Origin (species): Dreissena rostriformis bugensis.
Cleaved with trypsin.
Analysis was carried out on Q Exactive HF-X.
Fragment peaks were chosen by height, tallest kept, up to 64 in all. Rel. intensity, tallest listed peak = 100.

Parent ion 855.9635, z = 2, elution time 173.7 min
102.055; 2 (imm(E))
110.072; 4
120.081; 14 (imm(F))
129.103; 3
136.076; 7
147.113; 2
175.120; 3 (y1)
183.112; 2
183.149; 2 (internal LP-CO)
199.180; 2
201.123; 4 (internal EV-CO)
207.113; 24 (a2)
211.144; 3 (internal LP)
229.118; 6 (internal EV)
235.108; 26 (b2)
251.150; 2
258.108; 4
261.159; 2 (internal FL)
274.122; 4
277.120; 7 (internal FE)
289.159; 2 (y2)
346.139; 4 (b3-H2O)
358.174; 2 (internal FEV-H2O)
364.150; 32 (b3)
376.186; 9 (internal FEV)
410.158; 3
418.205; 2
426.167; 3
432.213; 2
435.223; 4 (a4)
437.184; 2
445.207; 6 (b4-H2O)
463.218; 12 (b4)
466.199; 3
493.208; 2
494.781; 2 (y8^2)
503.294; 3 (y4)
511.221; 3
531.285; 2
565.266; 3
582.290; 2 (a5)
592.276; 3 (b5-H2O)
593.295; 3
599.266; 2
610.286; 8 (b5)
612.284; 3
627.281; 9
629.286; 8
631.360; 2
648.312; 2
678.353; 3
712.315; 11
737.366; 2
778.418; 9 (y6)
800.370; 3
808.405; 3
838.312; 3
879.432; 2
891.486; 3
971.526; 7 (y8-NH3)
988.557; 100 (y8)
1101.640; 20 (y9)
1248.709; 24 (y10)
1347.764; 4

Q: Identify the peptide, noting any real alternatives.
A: SFEVFLPIFQTINR
Chance of being right: 99%
Other candidates: none

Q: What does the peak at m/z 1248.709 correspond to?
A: The identity of the m/z 1248.709 peak is y10: the last 10 residues (FLPIFQTINR), charge 1+.

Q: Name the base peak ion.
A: Peak m/z 988.557 -> y8: the last 8 residues (PIFQTINR), charge 1+.

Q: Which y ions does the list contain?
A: y1, y2, y4, y6, y8, y9 and y10.

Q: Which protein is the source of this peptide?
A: EF-hand domain-containing protein (DPMN_078217, A0A9D4BQB1, Dreissena polymorpha), residues 62 to 75.